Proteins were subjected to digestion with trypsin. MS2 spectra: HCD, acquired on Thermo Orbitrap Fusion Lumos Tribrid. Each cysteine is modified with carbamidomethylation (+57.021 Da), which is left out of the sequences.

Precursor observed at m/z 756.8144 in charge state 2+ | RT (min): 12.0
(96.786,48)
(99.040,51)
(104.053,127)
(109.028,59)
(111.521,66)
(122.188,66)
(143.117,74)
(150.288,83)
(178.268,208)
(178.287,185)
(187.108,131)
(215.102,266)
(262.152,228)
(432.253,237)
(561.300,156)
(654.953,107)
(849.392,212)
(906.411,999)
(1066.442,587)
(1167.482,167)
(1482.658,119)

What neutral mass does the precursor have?
From (m/z − 1.00728) × 2 we get 1511.614 Da.

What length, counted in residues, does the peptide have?
14 residues long.

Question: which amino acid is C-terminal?
Arginine [R].

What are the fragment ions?
  104.05 immonium M
  187.11 a2
  215.10 b2
  262.15 y2
  432.25 y4
  561.30 y5
  849.39 y8
  906.41 y9
  1066.44 y10
  1167.48 y11

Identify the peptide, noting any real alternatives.
VDMTCGGCAEAVSR (prob. 0.99)

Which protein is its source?
Copper transport protein ATOX1 (ATOX1, O00244), residues 8 to 21.